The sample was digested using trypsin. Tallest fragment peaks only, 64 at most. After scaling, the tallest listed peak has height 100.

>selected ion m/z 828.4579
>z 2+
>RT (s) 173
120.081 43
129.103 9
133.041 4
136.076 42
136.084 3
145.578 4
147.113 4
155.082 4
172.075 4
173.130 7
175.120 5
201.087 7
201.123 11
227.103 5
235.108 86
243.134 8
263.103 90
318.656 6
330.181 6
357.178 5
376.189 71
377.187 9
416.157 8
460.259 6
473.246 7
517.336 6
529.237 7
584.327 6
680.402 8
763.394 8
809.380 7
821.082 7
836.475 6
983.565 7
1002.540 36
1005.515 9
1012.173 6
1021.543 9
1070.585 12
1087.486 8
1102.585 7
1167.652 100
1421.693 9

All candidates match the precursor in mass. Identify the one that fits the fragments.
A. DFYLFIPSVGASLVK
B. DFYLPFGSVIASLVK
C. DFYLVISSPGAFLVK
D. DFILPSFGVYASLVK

Option: D; peptide: DFILPSFGVYASLVK. Matching b and y ions: 3 for A, 3 for B, 2 for C and 9 for D.

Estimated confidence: 0.99
Matched peaks: 1167.65 is y(11), 263.10 is b(2), 235.11 is a(2), 376.19 is b(3), 120.08 is imm(F), 136.08 is imm(Y), 1070.59 is y(10), 201.12 is int. SL, 129.10 is y(1)-H2O, 680.40 is y(6), 173.13 is int. SL-CO, 983.57 is y(9), 517.34 is y(5), 584.33 is y(11)^2, 147.11 is y(1)